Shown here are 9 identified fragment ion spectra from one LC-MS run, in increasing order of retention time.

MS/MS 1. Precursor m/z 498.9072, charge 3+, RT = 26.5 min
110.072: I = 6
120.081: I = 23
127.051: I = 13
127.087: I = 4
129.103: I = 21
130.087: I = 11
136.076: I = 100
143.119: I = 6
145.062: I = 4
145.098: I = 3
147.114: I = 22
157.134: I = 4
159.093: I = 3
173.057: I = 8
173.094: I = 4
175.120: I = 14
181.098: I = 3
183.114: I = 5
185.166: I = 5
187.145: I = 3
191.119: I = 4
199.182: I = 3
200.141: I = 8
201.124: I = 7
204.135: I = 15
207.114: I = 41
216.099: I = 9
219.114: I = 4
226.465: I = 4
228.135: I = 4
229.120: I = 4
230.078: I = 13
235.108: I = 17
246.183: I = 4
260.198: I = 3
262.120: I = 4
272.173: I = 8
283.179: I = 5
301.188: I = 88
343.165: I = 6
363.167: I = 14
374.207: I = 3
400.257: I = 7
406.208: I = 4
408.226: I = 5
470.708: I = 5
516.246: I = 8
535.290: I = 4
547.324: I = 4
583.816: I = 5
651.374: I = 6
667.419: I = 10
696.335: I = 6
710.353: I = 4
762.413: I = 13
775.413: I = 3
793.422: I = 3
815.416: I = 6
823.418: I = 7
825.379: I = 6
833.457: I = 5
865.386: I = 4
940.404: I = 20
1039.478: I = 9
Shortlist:
* IDNLVDDDEYKR, 99%
Modified residues: none
Calculated mass: 1493.6998 Da
Precursor error: -0.0 ppm
Cleavages seen: 7 of 11
Peak identities: [(136.076, "imm Y"), (175.120, "y1"), (201.124, "a2"), (229.120, "b2"), (343.165, "b3"), (470.708, "y7^2+"), (710.353, "y5"), (825.379, "y6"), (940.404, "y7"), (1039.478, "y8")]

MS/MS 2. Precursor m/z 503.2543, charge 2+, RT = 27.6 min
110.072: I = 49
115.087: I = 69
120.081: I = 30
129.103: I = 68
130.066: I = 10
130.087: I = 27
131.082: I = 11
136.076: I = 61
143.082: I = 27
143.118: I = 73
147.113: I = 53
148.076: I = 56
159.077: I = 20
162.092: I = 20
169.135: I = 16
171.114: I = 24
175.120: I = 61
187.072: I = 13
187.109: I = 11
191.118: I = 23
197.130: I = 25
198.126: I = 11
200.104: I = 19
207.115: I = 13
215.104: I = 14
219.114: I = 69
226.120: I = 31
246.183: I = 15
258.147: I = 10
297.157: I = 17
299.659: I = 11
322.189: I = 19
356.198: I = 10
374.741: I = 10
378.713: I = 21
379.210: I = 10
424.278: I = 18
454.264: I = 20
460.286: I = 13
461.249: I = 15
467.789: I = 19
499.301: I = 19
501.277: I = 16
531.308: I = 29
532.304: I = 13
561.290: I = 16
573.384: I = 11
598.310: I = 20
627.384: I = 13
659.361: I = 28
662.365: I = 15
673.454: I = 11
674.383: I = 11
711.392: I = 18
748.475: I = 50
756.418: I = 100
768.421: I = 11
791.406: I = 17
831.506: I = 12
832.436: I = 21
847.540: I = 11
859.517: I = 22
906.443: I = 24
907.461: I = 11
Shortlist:
* VDEYGLGPR, 90%
Modified residues: none
Calculated mass: 1004.4927 Da
Precursor error: +1.3 ppm
Cleavages seen: 5 of 8
Peak identities: [(136.076, "imm Y"), (175.120, "y1"), (187.109, "a2"), (215.104, "b2"), (499.301, "y5"), (662.365, "y6"), (791.406, "y7"), (906.443, "y8")]

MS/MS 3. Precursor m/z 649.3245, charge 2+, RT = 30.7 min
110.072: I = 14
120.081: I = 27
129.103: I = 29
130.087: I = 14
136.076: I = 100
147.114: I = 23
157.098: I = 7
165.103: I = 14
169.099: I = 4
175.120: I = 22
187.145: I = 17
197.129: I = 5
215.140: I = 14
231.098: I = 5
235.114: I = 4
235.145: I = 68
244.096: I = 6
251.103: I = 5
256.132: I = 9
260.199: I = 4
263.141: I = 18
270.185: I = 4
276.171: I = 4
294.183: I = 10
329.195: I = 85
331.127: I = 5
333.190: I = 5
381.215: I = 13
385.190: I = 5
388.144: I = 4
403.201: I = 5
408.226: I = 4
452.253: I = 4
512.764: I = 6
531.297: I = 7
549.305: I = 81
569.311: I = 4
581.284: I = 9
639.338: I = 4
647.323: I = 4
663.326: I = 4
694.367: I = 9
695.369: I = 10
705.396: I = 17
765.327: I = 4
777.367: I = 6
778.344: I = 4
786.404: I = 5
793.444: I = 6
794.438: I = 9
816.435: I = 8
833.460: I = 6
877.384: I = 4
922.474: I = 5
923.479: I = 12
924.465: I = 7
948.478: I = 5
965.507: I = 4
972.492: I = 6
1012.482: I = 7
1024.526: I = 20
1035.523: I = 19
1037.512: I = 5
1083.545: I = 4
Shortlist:
* VYSDQGVPASFK, 99%
Modified residues: none
Calculated mass: 1296.6350 Da
Precursor error: -0.4 ppm
Cleavages seen: 9 of 11
Peak identities: [(120.081, "imm F"), (129.103, "y1-H2O"), (130.087, "y1-NH3"), (136.076, "imm Y"), (147.114, "y1"), (157.098, "internal GV"), (169.099, "internal PA"), (197.129, "internal VP"), (235.145, "a2"), (244.096, "internal DQ"), (251.103, "internal YS"), (256.132, "internal PAS"), (263.141, "b2"), (276.171, "y2-H2O"), (294.183, "y2"), (331.127, "internal SDQ"), (381.215, "y3"), (403.201, "internal PASF"), (408.226, "y8-H2O^2+"), (452.253, "y4"), (531.297, "y5-H2O"), (549.305, "y5"), (705.396, "y7"), (816.435, "y8-NH3"), (833.460, "y8"), (948.478, "y9"), (1035.523, "y10")]

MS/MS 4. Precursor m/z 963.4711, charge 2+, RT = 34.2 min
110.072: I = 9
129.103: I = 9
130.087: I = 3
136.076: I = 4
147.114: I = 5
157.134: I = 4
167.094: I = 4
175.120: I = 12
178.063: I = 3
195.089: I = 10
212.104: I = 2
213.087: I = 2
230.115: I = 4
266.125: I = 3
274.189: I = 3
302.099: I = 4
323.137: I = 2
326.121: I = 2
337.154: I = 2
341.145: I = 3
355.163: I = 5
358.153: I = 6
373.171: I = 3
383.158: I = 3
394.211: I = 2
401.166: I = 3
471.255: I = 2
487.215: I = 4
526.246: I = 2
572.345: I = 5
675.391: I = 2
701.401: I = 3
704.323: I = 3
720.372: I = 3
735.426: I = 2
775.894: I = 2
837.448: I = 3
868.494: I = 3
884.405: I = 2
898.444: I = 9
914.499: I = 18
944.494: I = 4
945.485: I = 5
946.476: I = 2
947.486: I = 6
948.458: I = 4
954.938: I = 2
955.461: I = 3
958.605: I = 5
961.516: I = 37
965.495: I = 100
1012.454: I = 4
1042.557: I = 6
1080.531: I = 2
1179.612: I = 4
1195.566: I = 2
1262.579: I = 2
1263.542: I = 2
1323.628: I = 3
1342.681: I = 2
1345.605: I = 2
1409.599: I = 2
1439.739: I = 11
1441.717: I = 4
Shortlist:
* [Acetyl]-STQQPYHQPATLEEVR, 90%
Modified residues: acetylation on the N-terminus
Calculated mass: 1924.9279 Da
Precursor error: -0.1 ppm
Cleavages seen: 7 of 15
Peak identities: [(110.072, "imm H"), (136.076, "imm Y"), (175.120, "y1"), (213.087, "b2-H2O"), (274.189, "y2"), (341.145, "b3-H2O"), (487.215, "b4"), (526.246, "internal QPYH"), (720.372, "y12^2+"), (775.894, "y13-NH3^2+"), (914.499, "y8"), (1012.454, "b8"), (1042.557, "y9"), (1179.612, "y10"), (1342.681, "y11"), (1439.739, "y12")]

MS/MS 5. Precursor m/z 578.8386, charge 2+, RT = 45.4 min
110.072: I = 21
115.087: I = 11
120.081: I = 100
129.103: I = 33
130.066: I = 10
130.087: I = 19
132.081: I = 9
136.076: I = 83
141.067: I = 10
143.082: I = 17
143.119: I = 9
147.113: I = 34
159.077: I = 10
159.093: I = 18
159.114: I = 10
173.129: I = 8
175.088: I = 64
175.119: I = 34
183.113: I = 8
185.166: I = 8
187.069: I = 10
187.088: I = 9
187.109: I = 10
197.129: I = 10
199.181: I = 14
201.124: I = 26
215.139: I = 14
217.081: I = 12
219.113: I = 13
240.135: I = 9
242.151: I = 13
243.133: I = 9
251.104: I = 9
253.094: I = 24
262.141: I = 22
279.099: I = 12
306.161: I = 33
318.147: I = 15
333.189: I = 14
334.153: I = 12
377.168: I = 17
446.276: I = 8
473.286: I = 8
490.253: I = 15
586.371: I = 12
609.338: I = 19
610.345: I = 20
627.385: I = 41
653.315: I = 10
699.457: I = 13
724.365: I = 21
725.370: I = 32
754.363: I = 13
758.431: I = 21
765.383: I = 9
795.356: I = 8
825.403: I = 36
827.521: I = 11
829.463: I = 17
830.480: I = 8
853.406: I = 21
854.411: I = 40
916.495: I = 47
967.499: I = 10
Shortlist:
* SEIQILGQIR, 90%
Modified residues: none
Calculated mass: 1155.6612 Da
Precursor error: +1.3 ppm
Cleavages seen: 6 of 9
Peak identities: [(175.119, "y1"), (217.081, "b2"), (473.286, "y4"), (586.371, "y5"), (699.457, "y6"), (827.521, "y7")]
Probable co-eluting peptide: FWATYIDDK (2+, m/z 579.78): y1 147.113, y2 262.141, y3 377.168, y4 490.253, y5 653.315, y6 754.363, y7 825.403

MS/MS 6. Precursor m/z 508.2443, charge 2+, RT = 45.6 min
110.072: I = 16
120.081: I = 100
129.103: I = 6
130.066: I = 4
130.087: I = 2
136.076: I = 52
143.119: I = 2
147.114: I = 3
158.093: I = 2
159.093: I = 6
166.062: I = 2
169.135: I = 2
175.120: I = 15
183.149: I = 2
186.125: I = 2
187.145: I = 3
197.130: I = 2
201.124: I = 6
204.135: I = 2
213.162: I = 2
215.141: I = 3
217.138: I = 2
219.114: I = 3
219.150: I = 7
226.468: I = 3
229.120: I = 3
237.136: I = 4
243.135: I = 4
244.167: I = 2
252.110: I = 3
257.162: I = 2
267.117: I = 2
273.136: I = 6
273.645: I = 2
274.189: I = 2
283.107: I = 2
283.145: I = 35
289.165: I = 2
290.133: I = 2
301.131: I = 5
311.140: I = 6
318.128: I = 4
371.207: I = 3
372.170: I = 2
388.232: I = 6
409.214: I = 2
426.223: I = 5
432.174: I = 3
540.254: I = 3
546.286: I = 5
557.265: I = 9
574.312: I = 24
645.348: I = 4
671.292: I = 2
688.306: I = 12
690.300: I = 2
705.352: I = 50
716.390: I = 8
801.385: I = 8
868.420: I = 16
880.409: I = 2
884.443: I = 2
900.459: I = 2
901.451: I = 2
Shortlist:
* FYMWNVR, 99%
Modified residues: none
Calculated mass: 1014.4746 Da
Precursor error: -0.5 ppm
Cleavages seen: 6 of 6
Peak identities: [(120.081, "imm F"), (136.076, "imm Y"), (158.093, "y1-NH3"), (159.093, "imm W"), (175.120, "y1"), (257.162, "y2-NH3"), (273.136, "internal WN-CO"), (274.189, "y2"), (283.145, "a2"), (290.133, "internal MW-CO"), (301.131, "internal WN"), (311.140, "b2"), (318.128, "internal MW"), (371.207, "y3-NH3"), (388.232, "y3"), (432.174, "internal MWN"), (574.312, "y4"), (705.352, "y5"), (868.420, "y6")]
Probable co-eluting peptide: FVVHNASELEVLMMHNR (4+, m/z 507.26): y2 289.165, y3 426.223, y4 557.265, y5 688.306, y6 801.385, y7 900.459

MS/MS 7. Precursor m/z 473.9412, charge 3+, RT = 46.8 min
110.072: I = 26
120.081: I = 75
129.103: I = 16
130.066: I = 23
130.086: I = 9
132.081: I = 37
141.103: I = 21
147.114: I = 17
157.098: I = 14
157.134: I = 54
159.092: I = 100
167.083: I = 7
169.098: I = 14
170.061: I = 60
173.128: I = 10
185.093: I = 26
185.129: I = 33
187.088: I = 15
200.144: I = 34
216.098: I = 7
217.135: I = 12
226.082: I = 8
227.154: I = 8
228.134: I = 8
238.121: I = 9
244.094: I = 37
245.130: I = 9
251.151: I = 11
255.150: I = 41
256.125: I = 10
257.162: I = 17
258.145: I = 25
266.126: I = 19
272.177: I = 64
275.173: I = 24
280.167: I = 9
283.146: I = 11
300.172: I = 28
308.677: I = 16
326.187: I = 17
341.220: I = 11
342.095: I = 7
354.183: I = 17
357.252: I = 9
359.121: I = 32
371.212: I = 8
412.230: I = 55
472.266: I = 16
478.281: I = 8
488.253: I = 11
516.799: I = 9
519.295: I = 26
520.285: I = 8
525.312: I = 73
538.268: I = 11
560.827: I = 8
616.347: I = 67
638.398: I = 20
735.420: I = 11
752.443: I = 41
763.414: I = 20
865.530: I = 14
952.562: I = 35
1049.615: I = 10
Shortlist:
* WLAPSINLLHQK, 99%
Modified residues: none
Calculated mass: 1418.8034 Da
Precursor error: -1.2 ppm
Cleavages seen: 10 of 11
Peak identities: [(110.072, "imm H"), (129.103, "y1-H2O"), (130.086, "y1-NH3"), (147.114, "y1"), (159.092, "imm W"), (257.162, "y2-H2O"), (258.145, "y2-NH3"), (272.177, "a2"), (275.173, "y2"), (300.172, "b2"), (341.220, "internal INL"), (371.212, "b3"), (412.230, "y3"), (478.281, "internal NLLH"), (516.799, "y9-NH3^2+"), (525.312, "y4"), (560.827, "y10^2+"), (638.398, "y5"), (735.420, "y6-NH3"), (752.443, "y6"), (865.530, "y7"), (952.562, "y8"), (1049.615, "y9")]

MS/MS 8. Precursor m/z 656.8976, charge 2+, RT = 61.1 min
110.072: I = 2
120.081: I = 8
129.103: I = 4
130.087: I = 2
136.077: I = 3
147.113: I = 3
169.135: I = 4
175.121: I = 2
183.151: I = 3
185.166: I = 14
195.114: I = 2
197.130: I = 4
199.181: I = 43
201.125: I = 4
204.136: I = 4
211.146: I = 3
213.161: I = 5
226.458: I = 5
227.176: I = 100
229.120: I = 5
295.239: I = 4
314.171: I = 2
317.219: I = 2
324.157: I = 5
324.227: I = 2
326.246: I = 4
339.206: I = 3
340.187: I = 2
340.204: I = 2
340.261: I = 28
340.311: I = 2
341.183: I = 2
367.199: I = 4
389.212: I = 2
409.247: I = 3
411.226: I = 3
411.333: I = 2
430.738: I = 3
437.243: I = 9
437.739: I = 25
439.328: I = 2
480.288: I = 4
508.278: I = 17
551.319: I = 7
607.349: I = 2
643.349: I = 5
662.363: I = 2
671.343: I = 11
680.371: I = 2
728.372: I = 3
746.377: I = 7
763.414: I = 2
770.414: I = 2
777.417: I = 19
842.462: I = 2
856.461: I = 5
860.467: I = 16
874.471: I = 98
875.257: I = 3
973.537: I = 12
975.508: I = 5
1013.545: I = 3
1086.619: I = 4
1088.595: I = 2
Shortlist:
* LLIVPPELAYGK, 99%
Modified residues: none
Calculated mass: 1311.7802 Da
Precursor error: +0.3 ppm
Cleavages seen: 9 of 11
Peak identities: [(129.103, "y1-H2O"), (130.087, "y1-NH3"), (136.077, "imm Y"), (147.113, "y1"), (169.135, "internal VP-CO"), (185.166, "internal IV-CO"), (195.114, "internal PP"), (197.130, "internal VP"), (199.181, "a2"), (204.136, "y2"), (213.161, "internal IV"), (227.176, "b2"), (314.171, "internal ELA"), (324.157, "internal PPE"), (326.246, "internal LIV"), (340.187, "internal PEL"), (340.261, "b3"), (367.199, "y3"), (389.212, "y7^2+"), (411.226, "internal PELA"), (411.333, "a4"), (437.243, "internal PPEL"), (437.739, "y8^2+"), (439.328, "b4"), (508.278, "internal PPELA"), (551.319, "y5"), (671.343, "internal PPELAY"), (680.371, "y6"), (777.417, "y7"), (856.461, "y8-H2O"), (874.471, "y8"), (973.537, "y9"), (1086.619, "y10")]

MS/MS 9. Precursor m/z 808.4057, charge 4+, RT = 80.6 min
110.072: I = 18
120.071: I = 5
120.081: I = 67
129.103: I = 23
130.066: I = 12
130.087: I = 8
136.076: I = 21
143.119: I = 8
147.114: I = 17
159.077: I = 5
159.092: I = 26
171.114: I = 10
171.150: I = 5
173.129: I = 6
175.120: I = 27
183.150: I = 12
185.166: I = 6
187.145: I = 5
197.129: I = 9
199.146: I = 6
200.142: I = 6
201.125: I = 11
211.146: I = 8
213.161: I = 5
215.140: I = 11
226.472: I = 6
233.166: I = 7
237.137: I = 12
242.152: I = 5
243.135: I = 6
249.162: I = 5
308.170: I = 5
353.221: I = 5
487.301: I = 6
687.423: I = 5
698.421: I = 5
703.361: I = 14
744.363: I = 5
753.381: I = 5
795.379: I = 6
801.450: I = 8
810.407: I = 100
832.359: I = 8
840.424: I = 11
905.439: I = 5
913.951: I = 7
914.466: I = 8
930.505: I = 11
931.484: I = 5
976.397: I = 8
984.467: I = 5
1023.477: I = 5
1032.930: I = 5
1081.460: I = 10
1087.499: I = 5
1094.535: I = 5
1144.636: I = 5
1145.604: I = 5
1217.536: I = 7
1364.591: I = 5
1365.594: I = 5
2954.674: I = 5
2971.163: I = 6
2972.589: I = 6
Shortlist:
* VHALTDGRDVLDGSSVGFMETLENSLAQLR, 90%
Modified residues: none
Calculated mass: 3229.6037 Da
Precursor error: -3.1 ppm
Cleavages seen: 11 of 29
Peak identities: [(110.072, "imm H"), (120.081, "imm F"), (175.120, "y1"), (237.137, "b2"), (308.170, "b3"), (487.301, "y4"), (687.423, "y6"), (753.381, "b15-H2O^2+"), (801.450, "y7"), (840.424, "b17^2+"), (905.439, "b18-NH3^2+"), (913.951, "b18^2+"), (930.505, "y8"), (1094.535, "b21^2+"), (1144.636, "y10")]

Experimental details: The peptides result from digestion with trypsin. The fragmentation method was HCD.